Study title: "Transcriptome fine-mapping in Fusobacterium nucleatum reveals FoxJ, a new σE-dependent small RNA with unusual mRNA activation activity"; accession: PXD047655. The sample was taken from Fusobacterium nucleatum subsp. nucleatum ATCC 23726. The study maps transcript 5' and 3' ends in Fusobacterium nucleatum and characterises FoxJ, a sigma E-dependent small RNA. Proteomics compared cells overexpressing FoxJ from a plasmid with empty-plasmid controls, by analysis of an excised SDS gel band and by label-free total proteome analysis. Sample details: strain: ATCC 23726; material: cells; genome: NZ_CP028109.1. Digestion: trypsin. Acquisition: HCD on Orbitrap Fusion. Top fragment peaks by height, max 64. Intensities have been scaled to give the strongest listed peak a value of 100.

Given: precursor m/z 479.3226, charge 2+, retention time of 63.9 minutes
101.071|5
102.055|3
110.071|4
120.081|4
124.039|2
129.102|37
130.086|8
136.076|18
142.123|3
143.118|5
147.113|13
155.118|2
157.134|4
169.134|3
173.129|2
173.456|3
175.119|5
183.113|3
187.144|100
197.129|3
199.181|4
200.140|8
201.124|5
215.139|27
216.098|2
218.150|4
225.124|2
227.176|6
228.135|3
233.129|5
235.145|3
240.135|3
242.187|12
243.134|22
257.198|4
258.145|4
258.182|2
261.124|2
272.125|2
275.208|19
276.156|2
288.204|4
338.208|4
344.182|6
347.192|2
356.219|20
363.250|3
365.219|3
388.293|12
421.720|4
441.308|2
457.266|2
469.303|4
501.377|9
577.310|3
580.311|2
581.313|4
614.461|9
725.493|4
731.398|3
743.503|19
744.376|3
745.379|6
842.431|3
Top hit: TLEIIIKK
Confidence: very strong
Monoisotopic mass: 956.6270 Da
Precursor error: +3.8 ppm
Cleavages seen: 6 of 7
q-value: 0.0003
Protein: Glutathione hydrolase proenzyme (ggt, D5REI2)
Location: 240-247
Species: Fusobacterium nucleatum
Observed mass: 956.631 Da
Residues whose order the peaks leave open: T1-L2
Fragment assignments: 187.144 a2, 129.102 y1-H2O, 215.139 b2, 243.134 int LE, 356.219 int LEI, 743.503 y6, 275.208 y2, 147.113 y1, 242.187 int IK, 388.293 y3, 614.461 y5, 501.377 y4, 130.086 y1-NH3, 344.182 b3, 227.176 int II, 199.181 int II-CO, 257.198 y2-H2O, 469.303 int LEII, 725.493 y6-H2O, 338.208 int LEI-H2O, 197.129 b2-H2O, 102.055 imm E, 363.250 y6-H2O++, 457.266 b4, 225.124 int LE-H2O, 258.182 y2-NH3